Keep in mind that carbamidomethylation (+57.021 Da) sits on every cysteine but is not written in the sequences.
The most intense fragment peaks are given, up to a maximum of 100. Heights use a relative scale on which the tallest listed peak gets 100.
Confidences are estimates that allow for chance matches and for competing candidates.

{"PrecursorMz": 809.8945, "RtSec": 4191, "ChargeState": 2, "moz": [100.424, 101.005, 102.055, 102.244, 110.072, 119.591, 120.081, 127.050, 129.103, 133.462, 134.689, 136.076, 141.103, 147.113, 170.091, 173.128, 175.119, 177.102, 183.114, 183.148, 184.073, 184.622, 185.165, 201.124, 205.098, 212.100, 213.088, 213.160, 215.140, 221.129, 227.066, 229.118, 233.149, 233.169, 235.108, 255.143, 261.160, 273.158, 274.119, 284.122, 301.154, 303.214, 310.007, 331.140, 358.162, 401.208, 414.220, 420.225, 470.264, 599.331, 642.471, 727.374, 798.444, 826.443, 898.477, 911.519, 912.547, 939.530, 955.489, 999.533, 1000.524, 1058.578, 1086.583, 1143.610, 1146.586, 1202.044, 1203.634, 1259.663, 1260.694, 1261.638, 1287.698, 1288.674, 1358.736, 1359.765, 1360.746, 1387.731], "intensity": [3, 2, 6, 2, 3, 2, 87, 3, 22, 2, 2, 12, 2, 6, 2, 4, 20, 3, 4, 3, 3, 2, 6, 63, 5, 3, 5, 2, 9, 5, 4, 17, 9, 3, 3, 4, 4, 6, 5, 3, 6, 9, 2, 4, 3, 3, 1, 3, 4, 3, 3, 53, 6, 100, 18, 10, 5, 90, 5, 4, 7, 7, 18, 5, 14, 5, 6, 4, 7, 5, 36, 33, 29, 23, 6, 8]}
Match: DLEDFTATFFEKR
Confidence: 0.99
Modified residues: none; Formula: C74H107N17O24; Monoisotopic mass: 1617.7675 Da; Error: +4.3 ppm; Bonds covered: 8 of 12; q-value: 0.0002; Stretches of unproven order: D1-L2, T8-E11
Peak labels:
102.055  imm. E
120.081  imm. F
175.119  y1
201.124  a2
229.118  b2
303.214  y2
358.162  b3
414.220  y6(2+)
898.477  y7
999.533  y8
1146.586  y9
1261.638  y10

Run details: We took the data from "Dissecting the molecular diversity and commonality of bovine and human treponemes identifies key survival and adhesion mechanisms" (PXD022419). The sample: material: cell pellet. The digesting enzyme was trypsin. Acquisition instrument: Q Exactive.